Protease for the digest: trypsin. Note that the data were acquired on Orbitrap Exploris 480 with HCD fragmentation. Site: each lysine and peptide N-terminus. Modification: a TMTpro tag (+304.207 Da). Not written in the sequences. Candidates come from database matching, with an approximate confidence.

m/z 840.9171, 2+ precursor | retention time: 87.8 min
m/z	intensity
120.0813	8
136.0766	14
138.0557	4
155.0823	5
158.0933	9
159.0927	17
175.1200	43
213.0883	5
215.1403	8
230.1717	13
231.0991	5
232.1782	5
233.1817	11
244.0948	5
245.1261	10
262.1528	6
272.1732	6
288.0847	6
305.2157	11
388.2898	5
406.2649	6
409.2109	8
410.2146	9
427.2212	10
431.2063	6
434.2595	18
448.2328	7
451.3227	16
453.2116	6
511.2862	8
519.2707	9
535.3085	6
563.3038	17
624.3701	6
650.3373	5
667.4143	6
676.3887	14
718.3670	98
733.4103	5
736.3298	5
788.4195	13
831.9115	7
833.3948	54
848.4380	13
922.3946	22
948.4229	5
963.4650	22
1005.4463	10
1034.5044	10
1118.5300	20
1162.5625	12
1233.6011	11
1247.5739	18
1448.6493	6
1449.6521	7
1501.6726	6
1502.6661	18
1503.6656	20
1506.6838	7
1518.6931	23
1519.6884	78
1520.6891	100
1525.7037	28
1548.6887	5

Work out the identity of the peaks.
ion	m/z
y1-17	158.0933
immonium W	159.0927
y1	175.1200
y2-17	245.1261
y2	262.1528
internal-GDD	288.0847
tag ion	305.2157
a1	406.2649
y3-17	431.2063
b1	434.2595
y3	448.2328
y4	519.2707
a2	535.3085
b2	563.3038
b3	676.3887
y6	718.3670
b4	733.4103
precursor-18(2+)	831.9115
y7	833.3948
b5	848.4380
y8	948.4229
b6	963.4650
y9	1005.4463
b7	1034.5044
y10	1118.5300
b8	1162.5625
b9	1233.6011
y11	1247.5739

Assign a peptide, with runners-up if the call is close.
EELGDDAQAWSR - high

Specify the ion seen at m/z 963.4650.
At m/z 963.4650: b6, corresponding to the first 6 residues (EELGDD), charge 1+.

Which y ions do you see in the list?
y1, y2, y3, y4, y6, y7, y8, y9, y10 and y11.

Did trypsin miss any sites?
Zero missed sites.

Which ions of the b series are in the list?
b1, b2, b3, b4, b5, b6, b7, b8 and b9.